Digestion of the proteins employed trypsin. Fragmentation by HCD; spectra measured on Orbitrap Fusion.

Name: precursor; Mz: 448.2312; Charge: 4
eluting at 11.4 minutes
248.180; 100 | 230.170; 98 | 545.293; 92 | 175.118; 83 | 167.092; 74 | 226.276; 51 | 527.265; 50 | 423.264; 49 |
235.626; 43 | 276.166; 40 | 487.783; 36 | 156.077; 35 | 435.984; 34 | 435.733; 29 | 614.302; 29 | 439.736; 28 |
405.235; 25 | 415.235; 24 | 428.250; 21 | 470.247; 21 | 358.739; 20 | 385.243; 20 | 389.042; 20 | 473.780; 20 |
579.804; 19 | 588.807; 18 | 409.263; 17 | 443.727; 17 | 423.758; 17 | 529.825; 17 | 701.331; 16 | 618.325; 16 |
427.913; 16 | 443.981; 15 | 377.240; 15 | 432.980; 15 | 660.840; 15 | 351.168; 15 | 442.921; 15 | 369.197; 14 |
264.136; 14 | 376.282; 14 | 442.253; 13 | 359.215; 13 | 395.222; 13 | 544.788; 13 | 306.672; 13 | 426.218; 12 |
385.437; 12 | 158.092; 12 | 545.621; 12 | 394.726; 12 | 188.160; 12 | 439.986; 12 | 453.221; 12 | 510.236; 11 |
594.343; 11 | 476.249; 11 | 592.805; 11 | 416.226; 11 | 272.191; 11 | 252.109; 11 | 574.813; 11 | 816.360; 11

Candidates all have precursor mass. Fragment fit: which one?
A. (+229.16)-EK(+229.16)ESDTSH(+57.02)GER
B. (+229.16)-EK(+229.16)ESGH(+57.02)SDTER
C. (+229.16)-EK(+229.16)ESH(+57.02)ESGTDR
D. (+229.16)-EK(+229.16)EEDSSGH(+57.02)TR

D
For the b and y ions, the match counts are 6 for A, 5 for B, 4 for C and 17 for D.

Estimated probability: 90%
Annotated peaks:
mz,ion
175.118,y1
276.166,y2
470.247,y3
235.626,y3^2
527.265,y4
264.136,y4^2
614.302,y5
701.331,y6
351.168,y6^2
816.360,y7
359.215,b1
358.739,b2^2
423.264,b3^2
487.783,b4^2
545.293,b5^2
588.807,b6^2
660.840,b8^2
158.092,y1-17
453.221,y3-17
510.236,y4-17
579.804,b6-18^2
443.727,precursor-18^4
443.981,precursor-17^4
252.109,internal GH(+57.02)
230.170,cleaved tag